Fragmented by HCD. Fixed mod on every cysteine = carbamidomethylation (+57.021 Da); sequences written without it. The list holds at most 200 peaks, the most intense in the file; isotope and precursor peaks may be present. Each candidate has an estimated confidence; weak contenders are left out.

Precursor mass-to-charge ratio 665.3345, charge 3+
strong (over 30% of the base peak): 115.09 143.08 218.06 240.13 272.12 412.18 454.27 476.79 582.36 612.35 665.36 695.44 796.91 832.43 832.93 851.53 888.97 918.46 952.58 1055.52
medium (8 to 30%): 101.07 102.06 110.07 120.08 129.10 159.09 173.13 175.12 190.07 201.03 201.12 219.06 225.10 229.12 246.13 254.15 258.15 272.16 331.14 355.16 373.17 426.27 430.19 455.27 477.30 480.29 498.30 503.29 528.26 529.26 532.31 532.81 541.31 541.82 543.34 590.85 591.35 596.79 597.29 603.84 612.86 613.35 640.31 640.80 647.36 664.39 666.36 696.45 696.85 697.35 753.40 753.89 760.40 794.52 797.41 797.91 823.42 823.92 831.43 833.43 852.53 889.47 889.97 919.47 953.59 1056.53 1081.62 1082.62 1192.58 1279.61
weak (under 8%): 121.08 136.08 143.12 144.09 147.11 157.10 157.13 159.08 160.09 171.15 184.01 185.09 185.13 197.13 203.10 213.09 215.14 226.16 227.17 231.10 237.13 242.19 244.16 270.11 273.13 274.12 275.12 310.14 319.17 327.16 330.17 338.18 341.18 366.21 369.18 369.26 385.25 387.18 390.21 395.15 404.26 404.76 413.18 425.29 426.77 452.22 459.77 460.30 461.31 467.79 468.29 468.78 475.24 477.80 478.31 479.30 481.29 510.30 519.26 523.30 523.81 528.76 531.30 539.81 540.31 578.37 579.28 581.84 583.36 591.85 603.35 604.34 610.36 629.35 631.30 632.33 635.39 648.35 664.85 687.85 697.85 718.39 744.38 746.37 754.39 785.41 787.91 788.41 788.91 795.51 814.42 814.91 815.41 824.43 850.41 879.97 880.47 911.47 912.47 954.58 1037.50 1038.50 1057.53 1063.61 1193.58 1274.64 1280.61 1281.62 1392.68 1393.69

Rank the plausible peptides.
GCLASLLSHHSAQELAGSR
Assignment confidence: almost certain, 99%

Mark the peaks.
175.12 -> y1 | 319.17 -> y3 | 390.21 -> y4 | 503.29 -> y5 | 632.33 -> y6 | 760.40 -> y7 | 831.43 -> y8 | 918.46 -> y9 | 1055.52 -> y10 | 528.26 -> y10(2+) | 1192.58 -> y11 | 596.79 -> y11(2+) | 1279.61 -> y12 | 640.31 -> y12(2+) | 1392.68 -> y13 | 696.85 -> y13(2+) | 753.40 -> y14(2+) | 796.91 -> y15(2+) | 832.43 -> y16(2+) | 888.97 -> y17(2+) | 218.06 -> b2 | 331.14 -> b3 | 1037.50 -> y10-H2O | 1038.50 -> y10-NH3 | 519.26 -> y10-H2O(2+) | 631.30 -> y12-H2O(2+) | 687.85 -> y13-H2O(2+) | 744.38 -> y14-H2O(2+) | 787.91 -> y15-H2O(2+) | 823.42 -> y16-H2O(2+) | 879.97 -> y17-H2O(2+) | 190.07 -> a2 | 254.15 -> LAS-H2O internal | 272.16 -> LAS internal | 338.18 -> LSH internal | 385.25 -> LASL internal | 475.24 -> LSHH internal | 101.07 -> Q immonium | 102.06 -> E immonium | 110.07 -> H immonium | 219.06 -> b2 isotope | 528.76 -> y10(2+) isotope | 597.29 -> y11(2+) isotope | 697.35 -> y13(2+) isotope | 697.85 -> y13(2+) 2nd isotope | 788.41 -> y15-H2O(2+) isotope | 788.91 -> y15-H2O(2+) 2nd isotope | 797.41 -> y15(2+) isotope | 797.91 -> y15(2+) 2nd isotope | 823.92 -> y16-H2O(2+) isotope | 824.43 -> y16-H2O(2+) 2nd isotope | 832.93 -> y16(2+) isotope | 833.43 -> y16(2+) 2nd isotope | 880.47 -> y17-H2O(2+) isotope | 889.47 -> y17(2+) isotope | 889.97 -> y17(2+) 2nd isotope | 919.47 -> y9 isotope | 1056.53 -> y10 isotope | 1057.53 -> y10 2nd isotope | 1193.58 -> y11 isotope | 1280.61 -> y12 isotope | 1281.62 -> y12 2nd isotope | 1393.69 -> y13 isotope

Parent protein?
Hydroxymethylglutaryl-CoA synthase, mitochondrial (HMGCS2, P54868), residues 388 to 406.

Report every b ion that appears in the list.
b2 and b3.